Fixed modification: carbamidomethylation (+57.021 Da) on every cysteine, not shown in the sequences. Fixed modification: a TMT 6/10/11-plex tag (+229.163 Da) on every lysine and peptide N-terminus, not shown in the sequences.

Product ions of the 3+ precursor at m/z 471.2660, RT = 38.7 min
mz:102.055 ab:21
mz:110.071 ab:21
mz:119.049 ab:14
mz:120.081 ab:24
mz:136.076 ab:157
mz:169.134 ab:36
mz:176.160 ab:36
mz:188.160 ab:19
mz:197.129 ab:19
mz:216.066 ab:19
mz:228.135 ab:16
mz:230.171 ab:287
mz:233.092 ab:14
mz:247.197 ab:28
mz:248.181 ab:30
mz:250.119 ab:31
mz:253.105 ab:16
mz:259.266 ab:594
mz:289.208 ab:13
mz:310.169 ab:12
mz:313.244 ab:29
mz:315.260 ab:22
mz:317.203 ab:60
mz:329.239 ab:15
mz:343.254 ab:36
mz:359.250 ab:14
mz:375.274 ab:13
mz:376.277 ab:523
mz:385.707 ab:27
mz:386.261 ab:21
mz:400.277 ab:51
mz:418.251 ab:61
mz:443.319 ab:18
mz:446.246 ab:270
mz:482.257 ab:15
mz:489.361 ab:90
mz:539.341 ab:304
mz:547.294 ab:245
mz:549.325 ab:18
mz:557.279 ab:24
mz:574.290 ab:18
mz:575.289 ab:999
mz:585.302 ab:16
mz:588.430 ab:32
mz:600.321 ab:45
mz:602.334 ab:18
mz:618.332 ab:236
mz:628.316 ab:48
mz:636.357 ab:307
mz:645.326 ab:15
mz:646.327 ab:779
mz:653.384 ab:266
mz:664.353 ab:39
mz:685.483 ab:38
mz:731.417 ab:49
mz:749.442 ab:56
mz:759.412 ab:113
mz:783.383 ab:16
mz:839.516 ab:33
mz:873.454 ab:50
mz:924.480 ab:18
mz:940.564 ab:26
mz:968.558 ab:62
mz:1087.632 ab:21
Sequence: SEEALNYK
Match confidence: near certain, 99%
Competing matches: nothing close
Modifications: only the fixed ones
Chemical formula: C57[13C]8H104N12[15N]2O20
Monoisotopic mass: 1410.7760 Da
Precursor error: +0.1 ppm
Explained intensity: 75%
Backbone bonds with an ion: 7 of 7
Organism: Bacillus subtilis
Order not shown by the fragments: none
Peak assignments: 376.277 is y1, 539.341 is y2, 653.384 is y3, 317.203 is b1, 446.246 is b2, 575.289 is b3, 646.327 is b4, 759.412 is b5, 873.454 is b6, 359.250 is y1-NH3, 636.357 is y3-NH3, 749.442 is y4-NH3, 557.279 is b3-H2O, 628.316 is b4-H2O, 289.208 is a1, 418.251 is a2, 547.294 is a3, 618.332 is a4, 731.417 is a5, 228.135 is int LN, 102.055 is imm E, 136.076 is imm Y, 230.171 is whole tag

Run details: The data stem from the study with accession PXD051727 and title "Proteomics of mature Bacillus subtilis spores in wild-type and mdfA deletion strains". This one is from Bacillus subtilis PY79. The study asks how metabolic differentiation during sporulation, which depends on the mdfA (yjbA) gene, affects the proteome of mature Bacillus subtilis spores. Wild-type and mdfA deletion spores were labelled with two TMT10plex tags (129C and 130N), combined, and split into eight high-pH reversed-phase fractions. The protease here was trypsin. Instrument = Orbitrap Fusion.